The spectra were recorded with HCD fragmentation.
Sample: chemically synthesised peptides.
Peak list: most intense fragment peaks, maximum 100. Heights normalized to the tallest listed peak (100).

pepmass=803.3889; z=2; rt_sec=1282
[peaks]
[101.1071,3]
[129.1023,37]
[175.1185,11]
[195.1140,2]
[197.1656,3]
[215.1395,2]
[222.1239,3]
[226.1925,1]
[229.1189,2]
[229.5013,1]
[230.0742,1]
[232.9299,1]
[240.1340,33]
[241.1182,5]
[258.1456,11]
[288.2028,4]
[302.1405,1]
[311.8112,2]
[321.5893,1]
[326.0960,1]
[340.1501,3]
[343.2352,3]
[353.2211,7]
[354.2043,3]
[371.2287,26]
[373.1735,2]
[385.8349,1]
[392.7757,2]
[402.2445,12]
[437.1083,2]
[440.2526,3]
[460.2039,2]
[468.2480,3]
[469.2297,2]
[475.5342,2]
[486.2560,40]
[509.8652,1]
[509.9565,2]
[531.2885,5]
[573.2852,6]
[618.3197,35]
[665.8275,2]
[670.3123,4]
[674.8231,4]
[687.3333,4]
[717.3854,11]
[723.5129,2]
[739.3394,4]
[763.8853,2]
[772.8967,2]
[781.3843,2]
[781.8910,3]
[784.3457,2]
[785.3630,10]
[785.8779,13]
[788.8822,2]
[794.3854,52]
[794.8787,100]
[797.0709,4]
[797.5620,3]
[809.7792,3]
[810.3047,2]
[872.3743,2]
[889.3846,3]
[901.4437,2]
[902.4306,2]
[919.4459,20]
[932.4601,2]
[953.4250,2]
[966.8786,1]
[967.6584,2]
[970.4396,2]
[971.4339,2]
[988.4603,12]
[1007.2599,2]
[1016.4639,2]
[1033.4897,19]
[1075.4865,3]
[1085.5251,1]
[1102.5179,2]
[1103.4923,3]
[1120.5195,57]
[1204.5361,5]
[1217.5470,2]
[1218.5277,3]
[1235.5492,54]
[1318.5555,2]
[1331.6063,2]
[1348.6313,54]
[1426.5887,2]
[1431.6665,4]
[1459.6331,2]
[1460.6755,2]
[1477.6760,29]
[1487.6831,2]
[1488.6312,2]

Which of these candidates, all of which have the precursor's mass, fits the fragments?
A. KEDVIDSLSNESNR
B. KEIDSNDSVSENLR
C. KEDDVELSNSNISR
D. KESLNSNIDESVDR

Selected: B, KEIDSNDSVSENLR. Series b and y, matched ions: 8 for A, 25 for B, 8 for C and 8 for D.

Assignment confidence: 99%
Fragment assignments:
- 101.1071: a1
- 175.1185: y1
- 229.1189: internal ID
- 240.1340: b2-H2O
- 241.1182: b2-NH3
- 258.1456: b2
- 288.2028: y2
- 343.2352: a3
- 353.2211: b3-H2O
- 354.2043: b3-NH3
- 371.2287: b3
- 402.2445: y3
- 468.2480: b4-H2O
- 469.2297: b4-NH3
- 486.2560: b4
- 531.2885: y4
- 573.2852: b5
- 618.3197: y5
- 670.3123: b6-NH3
- 674.8231: y12^2
- 687.3333: b6
- 717.3854: y6
- 739.3394: y13^2
- 784.3457: b7-H2O
- 794.3854: p-H2O^2
- 794.8787: p-NH3^2
- 872.3743: b8-NH3
- 889.3846: b8
- 901.4437: y8-H2O
- 902.4306: y8-NH3
- 919.4459: y8
- 970.4396: b9-H2O
- 971.4339: b9-NH3
- 988.4603: b9
- 1016.4639: y9-NH3
- 1033.4897: y9
- 1075.4865: b10
- 1102.5179: y10-H2O
- 1103.4923: y10-NH3
- 1120.5195: y10
- 1204.5361: b11
- 1217.5470: y11-H2O
- 1218.5277: y11-NH3
- 1235.5492: y11
- 1318.5555: b12
- 1331.6063: y12-NH3
- 1348.6313: y12
- 1431.6665: b13
- 1477.6760: y13